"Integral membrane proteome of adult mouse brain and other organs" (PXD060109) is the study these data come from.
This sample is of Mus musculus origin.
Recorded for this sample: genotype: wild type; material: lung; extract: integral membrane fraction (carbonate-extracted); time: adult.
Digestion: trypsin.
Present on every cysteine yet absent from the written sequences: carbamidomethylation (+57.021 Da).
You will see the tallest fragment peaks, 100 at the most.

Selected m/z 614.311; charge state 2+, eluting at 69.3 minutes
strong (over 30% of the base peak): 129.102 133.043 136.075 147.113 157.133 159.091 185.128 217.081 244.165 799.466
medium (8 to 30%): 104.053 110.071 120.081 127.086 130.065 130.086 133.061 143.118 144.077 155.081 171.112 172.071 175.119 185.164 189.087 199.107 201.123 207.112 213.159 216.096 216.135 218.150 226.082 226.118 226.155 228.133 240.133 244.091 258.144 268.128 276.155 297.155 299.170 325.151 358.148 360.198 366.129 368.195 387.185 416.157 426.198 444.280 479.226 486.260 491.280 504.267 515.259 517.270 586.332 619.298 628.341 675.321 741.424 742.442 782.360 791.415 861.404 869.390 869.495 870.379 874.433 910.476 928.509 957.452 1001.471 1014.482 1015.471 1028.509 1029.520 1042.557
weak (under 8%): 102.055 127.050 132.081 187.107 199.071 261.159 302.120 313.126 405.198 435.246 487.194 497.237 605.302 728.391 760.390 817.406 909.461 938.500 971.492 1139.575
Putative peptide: (fo)-GLCGAIHSSVAK (40%)
Neutral mass: 1226.607 Da
Identified fragments: {"110.071": "H immonium", "129.102": "y1-H2O", "130.086": "y1-NH3", "133.043": "C(cam) immonium", "147.113": "y1", "171.112": "a2", "199.107": "b2", "201.123": "y2-NH3", "218.150": "y2", "416.157": "b4", "435.246": "y9++", "487.194": "b5", "491.280": "y5", "515.259": "y10++", "605.302": "parent-H2O++", "628.341": "y6", "741.424": "y7", "869.495": "y9", "1029.520": "y10"}